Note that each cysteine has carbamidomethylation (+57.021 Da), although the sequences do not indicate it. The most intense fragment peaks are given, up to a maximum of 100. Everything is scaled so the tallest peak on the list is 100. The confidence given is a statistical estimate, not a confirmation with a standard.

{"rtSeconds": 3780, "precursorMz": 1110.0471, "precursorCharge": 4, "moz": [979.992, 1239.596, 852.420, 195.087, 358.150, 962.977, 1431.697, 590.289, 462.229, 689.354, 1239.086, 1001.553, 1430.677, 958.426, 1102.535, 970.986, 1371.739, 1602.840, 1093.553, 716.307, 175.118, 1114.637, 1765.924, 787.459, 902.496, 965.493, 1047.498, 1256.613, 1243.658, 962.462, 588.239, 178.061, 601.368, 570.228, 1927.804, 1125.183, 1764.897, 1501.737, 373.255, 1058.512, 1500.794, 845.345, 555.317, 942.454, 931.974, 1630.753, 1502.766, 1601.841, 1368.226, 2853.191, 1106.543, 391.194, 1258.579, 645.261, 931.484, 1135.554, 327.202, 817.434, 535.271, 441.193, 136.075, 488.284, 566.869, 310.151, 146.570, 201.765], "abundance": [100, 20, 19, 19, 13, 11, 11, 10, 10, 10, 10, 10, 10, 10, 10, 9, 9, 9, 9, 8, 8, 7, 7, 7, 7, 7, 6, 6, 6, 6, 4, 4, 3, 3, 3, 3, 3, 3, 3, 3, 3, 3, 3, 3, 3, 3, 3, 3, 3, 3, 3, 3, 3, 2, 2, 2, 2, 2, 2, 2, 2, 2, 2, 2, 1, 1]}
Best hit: DRERQLFSIDASTGEVRVIGGLDYEEASSYQIYVQATDR [fairly confident, 90%]
Mods: none; Calculated monoisotopic mass: 4436.1520 Da; Precursor mass error: +1.6 ppm; Protein match: Protocadherin alpha-C2 (PCDHAC2, Q9Y5I4); Protein's organism: Homo sapiens; Residues whose order the peaks leave open: D1-R17, V18-E25, T37-D38
Identified fragments: 136.075 -> imm(Y), 175.118 -> y1, 327.202 -> internal VIGG, 391.194 -> y3, 462.229 -> y4, 590.289 -> y5, 689.354 -> y6, 852.420 -> y7, 965.493 -> y8, 1093.553 -> y9, 1135.554 -> b21-NH3++, 1239.086 -> y22++, 1239.596 -> y10-NH3, 1256.613 -> y10, 1430.677 -> y12, 1501.737 -> y13, 1630.753 -> y14

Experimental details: Organism(s): Homo sapiens. The peptide ions were fragmented by HCD.